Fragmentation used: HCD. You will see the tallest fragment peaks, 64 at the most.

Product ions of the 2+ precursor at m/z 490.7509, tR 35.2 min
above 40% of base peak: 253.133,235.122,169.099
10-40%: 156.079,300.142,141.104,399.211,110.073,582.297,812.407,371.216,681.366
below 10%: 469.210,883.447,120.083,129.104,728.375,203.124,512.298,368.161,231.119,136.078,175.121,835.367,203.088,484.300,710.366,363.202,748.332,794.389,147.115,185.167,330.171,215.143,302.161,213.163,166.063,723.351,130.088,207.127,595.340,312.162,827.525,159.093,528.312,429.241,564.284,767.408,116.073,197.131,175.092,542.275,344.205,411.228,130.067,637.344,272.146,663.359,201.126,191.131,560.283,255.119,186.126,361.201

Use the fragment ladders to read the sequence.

The uncharged mass of the precursor at m/z 490.7509 (2+) is 979.487 Da.

y series, read from the C-terminus, beginning at water plus a proton (19.018):
y1 156.079: +137.061 = H
y2 253.133: +97.054 = P
y3 368.161: +115.028 = D
y4 469.210: +101.049 = T
y5 582.297: +113.087 = L/I
y6 681.366: +99.069 = V
y7 812.407: +131.041 = M
y8 883.447: +71.040 = A
From the last y ion to the whole peptide (MH+): 97.05 = P

b fragments, read from the N-terminus, starting with one proton (1.007):
b2 169.099: +168.092 = a gap that may be A + P (this step gives no order)
b3 300.142: +131.043 = M
b4 399.211: +99.069 = V
b5 512.298: +113.087 = L/I
b7 728.375: +216.077 = a gap that may be D + T, or E + S (this step gives no order)
Between the last b ion and the whole peptide (MH+ - H2O): 234.11 = a gap that may be A + Y, or F + S, or H + P (this step gives no order)

The sequence assigned to this spectrum is PAMVLTDPH, and its computed mass is 979.480 Da. These steps cannot tell L from I.

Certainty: 99%
Assignments:
- 253.133: y2+
- 235.122: y2-H2O+
- 169.099: b2+
- 156.079: y1+
- 300.142: b3+
- 141.104: a2+
- 399.211: b4+
- 110.073: immonium H
- 582.297: y5+
- 812.407: y7+
- 371.216: a4+
- 681.366: y6+
- 469.210: y4+
- 883.447: y8+
- 728.375: b7+
- 203.124: int. MV-CO
- 512.298: b5+
- 368.161: y3+
- 231.119: int. MV
- 203.088: int. AM
- 484.300: a5+
- 710.366: b7-H2O+
- 185.167: int. VL-CO
- 330.171: int. LTD
- 215.143: int. LT
- 213.163: int. VL
- 595.340: b6-H2O+
- 312.162: int. LTD-H2O
- 429.241: int. VLTD
- 564.284: y5-H2O+
- 197.131: int. LT-H2O
- 175.092: int. AM-CO
- 344.205: int. MVL
- 272.146: a3+
- 663.359: y6-H2O+